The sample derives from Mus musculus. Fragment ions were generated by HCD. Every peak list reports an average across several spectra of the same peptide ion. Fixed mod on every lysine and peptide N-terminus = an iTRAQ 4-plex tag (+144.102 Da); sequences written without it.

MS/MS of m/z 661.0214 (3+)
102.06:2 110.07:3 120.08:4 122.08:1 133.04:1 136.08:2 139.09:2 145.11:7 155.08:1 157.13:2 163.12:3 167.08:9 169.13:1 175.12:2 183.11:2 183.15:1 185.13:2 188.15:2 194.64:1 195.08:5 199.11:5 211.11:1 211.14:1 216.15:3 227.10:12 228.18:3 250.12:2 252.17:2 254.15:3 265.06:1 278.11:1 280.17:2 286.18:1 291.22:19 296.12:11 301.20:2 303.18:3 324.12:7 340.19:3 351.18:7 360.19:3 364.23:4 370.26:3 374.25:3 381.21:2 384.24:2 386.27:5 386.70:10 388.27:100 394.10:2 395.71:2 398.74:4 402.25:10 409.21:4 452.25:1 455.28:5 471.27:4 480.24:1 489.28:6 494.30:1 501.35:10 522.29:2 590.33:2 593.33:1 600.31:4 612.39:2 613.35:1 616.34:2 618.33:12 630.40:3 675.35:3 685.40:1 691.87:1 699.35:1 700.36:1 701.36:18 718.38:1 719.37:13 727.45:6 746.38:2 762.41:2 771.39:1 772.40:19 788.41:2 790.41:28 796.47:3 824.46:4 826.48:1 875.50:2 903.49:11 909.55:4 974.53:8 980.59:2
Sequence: ASVSETALALS(ph)PEIPK (confidence 0.99)
Elemental formula: C79[13C]6H146N19[15N]2O30P; Calculated mass: 1980.0424 Da; Order not shown by the fragments: A1-S2, L10-S11
Assigned peaks:
y(1) 291.22
y(2) 388.27
y(2)²⁺ 194.64
y(3) 501.35
y(4) 630.40
y(5) 727.45
y(5)²⁺ 364.23
b(2) 303.18
b(3) 402.25
b(4) 489.28
b(5) 618.33
b(6) 719.37
b(7) 790.41
b(8) 903.49
b(9) 974.53
y(2)-H2O 370.26
y(4)-H2O 612.39
y(6)-H3PO4 796.47
y(6)-H3PO4²⁺ 398.74
y(7)-H3PO4 909.55
y(7)-H3PO4²⁺ 455.28
y(8)-H3PO4 980.59
b(3)-H2O 384.24
b(4)-H2O 471.27
b(5)-H2O 600.31
b(6)-H2O 701.36
b(7)-H2O 772.40
a(1) 188.15
a(3) 374.25
a(5) 590.33
a(7) 762.41
a(8) 875.50
int AL-CO 157.13
int IP-CO 183.15
int AL 185.13
int PE-CO 199.11
int IP 211.14
int PE 227.10
int S(ph)P 265.06
int TAL 286.18
int PEI 340.19
int S(ph)PE 394.10
imm E 102.06
tag ion 145.11